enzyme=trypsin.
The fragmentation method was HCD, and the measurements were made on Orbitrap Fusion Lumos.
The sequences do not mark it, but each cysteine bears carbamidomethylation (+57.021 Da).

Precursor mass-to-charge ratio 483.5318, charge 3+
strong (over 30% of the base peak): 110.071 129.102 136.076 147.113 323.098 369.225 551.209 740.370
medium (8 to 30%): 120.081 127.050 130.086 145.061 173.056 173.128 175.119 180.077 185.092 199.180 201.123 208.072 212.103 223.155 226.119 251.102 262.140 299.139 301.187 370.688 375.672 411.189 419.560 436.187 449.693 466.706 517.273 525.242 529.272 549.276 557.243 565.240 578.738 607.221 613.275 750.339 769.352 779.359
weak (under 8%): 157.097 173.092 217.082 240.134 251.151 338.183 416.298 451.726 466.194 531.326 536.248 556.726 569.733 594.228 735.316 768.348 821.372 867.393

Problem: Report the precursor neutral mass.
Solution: The calculation (m/z − 1.00728) × 3 returns 1447.574 Da.

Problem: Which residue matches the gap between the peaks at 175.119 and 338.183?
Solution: The step is 163.064; tyrosine (Y) has residue mass 163.063 and matches it.

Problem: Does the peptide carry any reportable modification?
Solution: Yes, it carries oxidation on M9.

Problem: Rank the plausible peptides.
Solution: GDYYEAHQM[Oxidation]YR [probable]

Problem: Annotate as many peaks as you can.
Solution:
110.071: imm H
136.076: imm Y
145.061: a2
173.056: b2
175.119: y1
338.183: y2
375.672: y5^2
411.189: y6^2
466.706: y7-H2O^2
525.242: y8-CH4SO^2
549.276: y4-CH4SO
557.243: y8^2
613.275: y4
750.339: y5
821.372: y6

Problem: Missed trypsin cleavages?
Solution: None.

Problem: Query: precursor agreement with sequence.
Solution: Calculated m/z 483.5348 implies an error of -6.3 ppm.

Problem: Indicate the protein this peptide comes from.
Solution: Golgi to ER traffic protein 4 homolog (Get4, Q9D1H7), residues 37 to 47.